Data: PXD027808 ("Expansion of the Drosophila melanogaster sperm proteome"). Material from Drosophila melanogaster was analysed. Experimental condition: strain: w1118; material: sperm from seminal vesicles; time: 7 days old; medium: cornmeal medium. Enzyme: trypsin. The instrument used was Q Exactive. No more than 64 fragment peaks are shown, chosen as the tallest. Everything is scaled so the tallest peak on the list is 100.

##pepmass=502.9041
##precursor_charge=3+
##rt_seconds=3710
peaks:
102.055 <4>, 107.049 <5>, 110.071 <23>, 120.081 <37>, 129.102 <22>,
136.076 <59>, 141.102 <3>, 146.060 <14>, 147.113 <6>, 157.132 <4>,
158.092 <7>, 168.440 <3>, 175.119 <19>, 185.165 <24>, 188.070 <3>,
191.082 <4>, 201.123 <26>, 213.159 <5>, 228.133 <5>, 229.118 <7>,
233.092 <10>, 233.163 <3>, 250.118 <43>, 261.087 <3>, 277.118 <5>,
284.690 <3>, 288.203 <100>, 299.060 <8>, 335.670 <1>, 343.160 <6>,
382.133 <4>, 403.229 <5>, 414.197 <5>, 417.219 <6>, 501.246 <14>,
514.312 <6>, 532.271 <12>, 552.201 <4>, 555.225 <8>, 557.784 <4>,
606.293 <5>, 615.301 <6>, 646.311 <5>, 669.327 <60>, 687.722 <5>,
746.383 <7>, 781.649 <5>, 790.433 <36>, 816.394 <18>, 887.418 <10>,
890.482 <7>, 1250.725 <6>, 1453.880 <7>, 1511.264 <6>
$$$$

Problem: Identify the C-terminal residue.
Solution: It is arginine (R).

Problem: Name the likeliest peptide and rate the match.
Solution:
1. NYDLNAFHEDLR (secure)

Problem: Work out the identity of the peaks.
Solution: 288.203 = y2, 669.327 = y5, 136.076 = immonium Y, 250.118 = a2, 120.081 = immonium F, 201.123 = internal-DL-CO, 110.071 = immonium H, 175.119 = y1, 816.394 = y6, 501.246 = y8 2+, 532.271 = y4, 229.118 = internal-DL, 158.092 = y1-NH3, 343.160 = internal-DLN, 615.301 = y10 2+, 403.229 = y3, 228.133 = internal-LN, 606.293 = y10-H2O 2+, 414.197 = internal-DLNA, 102.055 = immonium E, 557.784 = y9 2+, 382.133 = internal-HED, 261.087 = b2-NH3

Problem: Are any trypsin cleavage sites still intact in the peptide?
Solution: No.

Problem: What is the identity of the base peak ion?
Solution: The ion at m/z 288.203 is y2, corresponding to the last 2 residues (LR), charge 1+.